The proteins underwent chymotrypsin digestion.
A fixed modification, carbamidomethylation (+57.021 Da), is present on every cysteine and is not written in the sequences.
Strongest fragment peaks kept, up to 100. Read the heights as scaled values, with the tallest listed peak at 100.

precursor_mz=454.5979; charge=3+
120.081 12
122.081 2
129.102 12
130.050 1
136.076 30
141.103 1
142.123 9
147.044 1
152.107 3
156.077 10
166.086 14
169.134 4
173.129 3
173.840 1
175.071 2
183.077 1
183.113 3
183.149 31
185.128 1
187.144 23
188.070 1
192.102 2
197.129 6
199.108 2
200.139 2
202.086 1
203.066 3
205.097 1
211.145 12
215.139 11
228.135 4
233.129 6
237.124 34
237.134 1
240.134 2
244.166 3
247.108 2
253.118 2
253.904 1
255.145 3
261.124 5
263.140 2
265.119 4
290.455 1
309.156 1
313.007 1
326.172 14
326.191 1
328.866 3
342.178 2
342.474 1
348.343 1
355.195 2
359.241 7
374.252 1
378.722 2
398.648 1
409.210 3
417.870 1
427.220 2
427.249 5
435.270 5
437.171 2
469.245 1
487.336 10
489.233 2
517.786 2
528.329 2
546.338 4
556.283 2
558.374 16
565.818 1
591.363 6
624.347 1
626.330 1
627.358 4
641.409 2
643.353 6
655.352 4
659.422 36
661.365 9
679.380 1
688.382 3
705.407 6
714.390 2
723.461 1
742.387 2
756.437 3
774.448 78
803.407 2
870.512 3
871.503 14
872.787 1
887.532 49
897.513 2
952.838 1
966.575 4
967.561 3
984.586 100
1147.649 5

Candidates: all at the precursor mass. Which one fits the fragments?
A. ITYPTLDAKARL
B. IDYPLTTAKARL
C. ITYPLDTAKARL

Option C. Matched fragment ions of the b and y series: 7 for A, 5 for B and 9 for C.

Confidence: confident, 99%
What each peak is: {"136.076": "immonium Y", "183.149": "int. PL-CO", "187.144": "a2+", "197.129": "b2-H2O+", "200.139": "int. AK", "211.145": "int. PL", "215.139": "b2+", "233.129": "int. YP-CO", "237.124": "int. TY-CO", "247.108": "int. TY-H2O", "261.124": "int. YP", "265.119": "int. TY", "326.172": "int. PLD", "328.866": "y9+++", "359.241": "y3+", "378.722": "y7-H2O++", "427.220": "int. PLDT", "487.336": "y4+", "489.233": "int. YPLD", "558.374": "y5+", "565.818": "y10-NH3++", "641.409": "y6-H2O+", "659.422": "y6+", "756.437": "y7-H2O+", "774.448": "y7+", "870.512": "y8-NH3+", "887.532": "y8+", "966.575": "y9-H2O+", "967.561": "y9-NH3+", "984.586": "y9+", "1147.649": "y10+"}